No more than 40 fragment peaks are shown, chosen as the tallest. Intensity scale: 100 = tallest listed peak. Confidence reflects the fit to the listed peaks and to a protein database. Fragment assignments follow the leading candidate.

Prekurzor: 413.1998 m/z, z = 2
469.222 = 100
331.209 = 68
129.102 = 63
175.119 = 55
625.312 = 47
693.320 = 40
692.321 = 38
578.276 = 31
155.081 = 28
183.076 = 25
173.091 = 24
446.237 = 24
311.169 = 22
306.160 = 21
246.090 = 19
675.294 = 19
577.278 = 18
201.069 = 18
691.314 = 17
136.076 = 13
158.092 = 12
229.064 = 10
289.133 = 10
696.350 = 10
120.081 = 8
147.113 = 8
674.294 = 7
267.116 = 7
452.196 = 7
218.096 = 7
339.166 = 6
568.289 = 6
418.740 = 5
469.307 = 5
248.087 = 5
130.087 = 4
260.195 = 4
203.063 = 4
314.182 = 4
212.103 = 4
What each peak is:
469.222: y3+
175.119: y1+
625.312: y5+
183.076: b2-H2O+
173.091: a2+
306.160: y2+
136.076: imm(Y)
158.092: y1-NH3+
289.133: y2-NH3+
696.350: y6+
452.196: y3-NH3+
339.166: b4-H2O+
568.289: y4+
Possible sequences:
1) EAGVYMR - 99%
PTMs: none; Formula: C35H56N10O11S; Precursor mass error: -0.0 ppm; Share of listed intensity explained: 41%; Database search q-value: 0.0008; Species: Escherichia coli; Observed mass: 824.385 Da; Residues the ladder does not order: none
Probably co-isolated: MNMDGVR, charge 2, m/z 411.68; its peaks: b2+ 246.090, y3+ 331.209, y4+ 446.237, y5+ 577.278, y6+ 691.314

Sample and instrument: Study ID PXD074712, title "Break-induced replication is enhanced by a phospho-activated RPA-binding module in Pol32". The study covers Escherichia coli and Saccharomyces cerevisiae. The sample: material: recombinant Trx-Pol32 RBM (aa 248-264) fusion protein expressed in E. coli; treatment: in vitro kinase reaction with TAP-tagged Cdc7. Proteins were proteolysed with trypsin. The spectra come from Orbitrap Exploris 480, and fragmentation was by HCD.